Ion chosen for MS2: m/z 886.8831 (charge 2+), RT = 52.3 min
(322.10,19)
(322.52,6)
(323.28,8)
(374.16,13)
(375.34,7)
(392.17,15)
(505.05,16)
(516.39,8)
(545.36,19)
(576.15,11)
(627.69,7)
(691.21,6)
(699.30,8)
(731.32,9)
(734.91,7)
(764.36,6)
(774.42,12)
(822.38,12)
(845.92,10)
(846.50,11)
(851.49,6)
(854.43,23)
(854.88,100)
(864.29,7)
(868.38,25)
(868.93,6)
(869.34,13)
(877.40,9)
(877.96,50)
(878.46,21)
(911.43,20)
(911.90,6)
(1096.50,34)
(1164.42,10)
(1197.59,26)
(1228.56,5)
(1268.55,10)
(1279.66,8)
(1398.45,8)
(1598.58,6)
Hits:
1. C[+39.9949]TM[+15.9949]IATGQHNDAVAER, probability 75%
Measured neutral mass: 1771.752 Da
Marked peaks:
m/z 545.36: y5
m/z 774.42: y7
m/z 911.43: y8
m/z 1096.50: y10
m/z 1197.59: y11
m/z 1268.55: y12
m/z 392.17: b3
m/z 505.05: b4
m/z 576.15: b5
m/z 1228.56: b11
m/z 1398.45: b13
m/z 1598.58: b15
m/z 374.16: b3-H2O
m/z 877.96: parent-H2O^2

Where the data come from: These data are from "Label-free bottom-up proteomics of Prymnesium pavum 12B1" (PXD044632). Sample species: Prymnesium parvum. Experimental condition: strain: 12B1; material: lyophilized cell pellet; extract: tryptic peptides (urea/SDS lysate). Cleavage enzyme: trypsin. Fragment spectra were generated by CID and measured on Orbitrap Fusion. Fragment masses are of low resolution, good to about 0.5 m/z.